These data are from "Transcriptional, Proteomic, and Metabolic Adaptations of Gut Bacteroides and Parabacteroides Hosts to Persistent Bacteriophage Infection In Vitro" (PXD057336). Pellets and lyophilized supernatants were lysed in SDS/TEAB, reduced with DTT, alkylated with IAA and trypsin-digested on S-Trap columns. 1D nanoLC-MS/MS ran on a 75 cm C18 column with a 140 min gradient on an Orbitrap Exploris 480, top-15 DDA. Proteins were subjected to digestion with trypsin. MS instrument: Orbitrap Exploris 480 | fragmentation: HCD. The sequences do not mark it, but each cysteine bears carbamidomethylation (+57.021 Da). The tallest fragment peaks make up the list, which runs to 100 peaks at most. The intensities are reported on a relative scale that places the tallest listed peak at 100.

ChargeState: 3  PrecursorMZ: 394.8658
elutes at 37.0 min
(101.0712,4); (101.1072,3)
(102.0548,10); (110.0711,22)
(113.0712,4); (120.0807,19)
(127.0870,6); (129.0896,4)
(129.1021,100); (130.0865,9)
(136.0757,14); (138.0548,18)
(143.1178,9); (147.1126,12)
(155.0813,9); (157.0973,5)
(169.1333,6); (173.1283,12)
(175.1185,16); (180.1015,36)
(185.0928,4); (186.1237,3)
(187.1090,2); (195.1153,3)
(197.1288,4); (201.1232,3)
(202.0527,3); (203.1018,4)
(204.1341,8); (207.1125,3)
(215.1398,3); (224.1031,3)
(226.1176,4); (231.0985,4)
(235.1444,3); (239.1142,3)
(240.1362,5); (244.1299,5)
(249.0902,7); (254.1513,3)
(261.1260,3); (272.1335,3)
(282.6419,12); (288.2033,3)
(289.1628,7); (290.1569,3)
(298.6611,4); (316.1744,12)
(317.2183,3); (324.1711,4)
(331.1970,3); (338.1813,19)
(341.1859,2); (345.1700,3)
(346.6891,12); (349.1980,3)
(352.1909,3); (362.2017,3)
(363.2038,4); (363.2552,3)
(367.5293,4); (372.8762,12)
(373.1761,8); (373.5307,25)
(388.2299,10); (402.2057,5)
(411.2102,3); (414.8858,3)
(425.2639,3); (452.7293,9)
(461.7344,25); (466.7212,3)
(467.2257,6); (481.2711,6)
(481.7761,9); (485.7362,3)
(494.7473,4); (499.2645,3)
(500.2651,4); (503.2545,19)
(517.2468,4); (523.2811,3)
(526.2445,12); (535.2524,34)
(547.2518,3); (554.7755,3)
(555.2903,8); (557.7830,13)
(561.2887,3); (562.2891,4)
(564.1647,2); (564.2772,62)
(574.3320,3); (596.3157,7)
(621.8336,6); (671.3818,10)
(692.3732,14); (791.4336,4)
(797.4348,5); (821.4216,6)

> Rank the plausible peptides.
LM(+15.99)TEKPEYR 99%

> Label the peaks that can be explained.
101.1072: imm K
102.0548: imm E
136.0757: imm Y
175.1185: y1
197.1288: b2-64
261.1260: b2
282.6419: y4(2+)
338.1813: y2
346.6891: y5(2+)
373.5307: precursor-64(3+)
402.2057: y6-18(2+)
411.2102: y6(2+)
452.7293: y7-18(2+)
461.7344: y7(2+)
467.2257: y3
503.2545: y8-64(2+)
526.2445: y8-18(2+)
535.2524: y8(2+)
547.2518: y4-17
564.2772: y4
692.3732: y5
821.4216: y6

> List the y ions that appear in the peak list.
y1, y2, y3, y4, y5, y6, y7 and y8.

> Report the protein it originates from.
dTDP-glucose 4,6-dehydratase (BT_2016, Q8A670, Bacteroides thetaiotaomicron), residues 278 to 286; number of other genes with the same peptide: 3.

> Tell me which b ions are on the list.
b2.

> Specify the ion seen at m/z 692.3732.
At m/z 692.3732 the ion is y5, which denotes the last 5 residues (KPEYR), charge 1+.